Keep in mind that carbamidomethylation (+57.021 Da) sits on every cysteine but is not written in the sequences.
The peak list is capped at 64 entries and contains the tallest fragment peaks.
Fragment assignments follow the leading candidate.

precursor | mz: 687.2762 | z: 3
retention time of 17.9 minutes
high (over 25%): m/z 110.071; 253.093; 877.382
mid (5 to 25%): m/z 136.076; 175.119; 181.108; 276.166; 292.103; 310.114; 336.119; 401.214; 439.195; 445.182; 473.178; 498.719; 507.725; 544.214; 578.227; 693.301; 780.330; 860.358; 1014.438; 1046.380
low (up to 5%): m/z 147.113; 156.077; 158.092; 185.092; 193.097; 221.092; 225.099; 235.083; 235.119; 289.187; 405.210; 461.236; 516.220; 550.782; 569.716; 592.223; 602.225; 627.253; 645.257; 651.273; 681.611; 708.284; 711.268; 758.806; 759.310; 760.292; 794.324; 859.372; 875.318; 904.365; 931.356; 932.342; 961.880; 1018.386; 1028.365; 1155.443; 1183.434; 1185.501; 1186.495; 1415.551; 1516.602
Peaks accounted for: 175.12 -> y1 +R; 276.17 -> y2 +T; 405.21 -> y3 +E; 693.30 -> y5 +CQ; 780.33 -> y6 +S; 877.38 -> y7 +P; 439.20 -> y7^2+; 1014.44 -> y8 +H; 507.73 -> y8^2+; 1185.50 -> y10 +GN; 1415.55 -> y12 +N(deam)D; 708.28 -> y12^2+; 1516.60 -> y13 +T; 758.81 -> y13^2+; 794.32 -> y14^2+ +A; 904.37 -> y16^2+ +GY; 961.88 -> y17^2+ +D; 253.09 -> b2 +HD; 310.11 -> b3 +G; 473.18 -> b4 +Y; 544.21 -> b5 +A; 645.26 -> b6 +T; 760.29 -> b7 +N(deam); 875.32 -> b8 +D; 932.34 -> b9 +G; 1046.38 -> b10 +N; 1183.43 -> b11 +H; 592.22 -> b11^2+; 158.09 -> y1-NH3; 859.37 -> y7-H2O; 860.36 -> y7-NH3; 498.72 -> y8-H2O^2+; 235.08 -> b2-H2O; 292.10 -> b3-H2O; 627.25 -> b6-H2O; 1028.37 -> b10-H2O; 225.10 -> a2; 445.18 -> a4; 516.22 -> a5; 1018.39 -> a10; 1155.44 -> a11; 185.09 -> internal PS; 193.10 -> internal GY-CO; 221.09 -> internal GY; 235.12 -> internal HP; 336.12 -> internal DGY; 602.23 -> internal PSCQE; 110.07 -> imm(H); 136.08 -> imm(Y); 759.31 -> y13^2+ 13C; 1186.50 -> y10 13C
Candidate: HDGYATN(deam)DGNHPSCQETR
Reliability: 65%
Alternative assignments: HDGYATNDGN(deam)HPSCQETR - 30%
Too few site-determining ions to place the modification firmly.
Precursor neutral mass: 2058.807 Da

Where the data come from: The material is from Homo sapiens. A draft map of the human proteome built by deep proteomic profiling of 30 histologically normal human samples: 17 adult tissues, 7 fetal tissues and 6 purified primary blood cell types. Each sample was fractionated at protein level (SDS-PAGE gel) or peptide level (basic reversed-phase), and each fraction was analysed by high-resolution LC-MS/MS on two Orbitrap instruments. Digestion of the proteins employed trypsin. Tandem mass spectra were obtained by HCD.